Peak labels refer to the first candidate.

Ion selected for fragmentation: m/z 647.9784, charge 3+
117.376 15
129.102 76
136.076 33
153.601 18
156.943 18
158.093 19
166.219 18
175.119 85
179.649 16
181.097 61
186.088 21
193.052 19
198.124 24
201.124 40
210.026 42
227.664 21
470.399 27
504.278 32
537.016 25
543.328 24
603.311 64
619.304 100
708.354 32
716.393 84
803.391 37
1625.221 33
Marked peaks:
158.093 → y1-NH3
175.119 → y1
186.088 → int GQ
198.124 → b2-H2O
201.124 → int IS
504.278 → y4
603.311 → b6
619.304 → y5
716.393 → b7
803.391 → y7-CH4SO
Proposed sequence: KSSQTAISSGQTM[Oxidation]DETVR
Estimated confidence: 0.90
Elemental formula: C76H132N24O33S
Calculated mass: 1940.9109 Da
Precursor error: +1.3 ppm
Bonds covered: 5 of 17
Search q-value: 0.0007

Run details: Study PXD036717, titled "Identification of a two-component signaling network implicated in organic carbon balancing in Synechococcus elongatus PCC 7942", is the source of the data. Sample source (organism): Synechococcus elongatus PCC 7942 = FACHB-805. Protease used: trypsin. The experiment used Q Exactive as its mass spectrometer. The peak lists were processed by MaxQuant, which moves fragments of known charge to their 1+ m/z.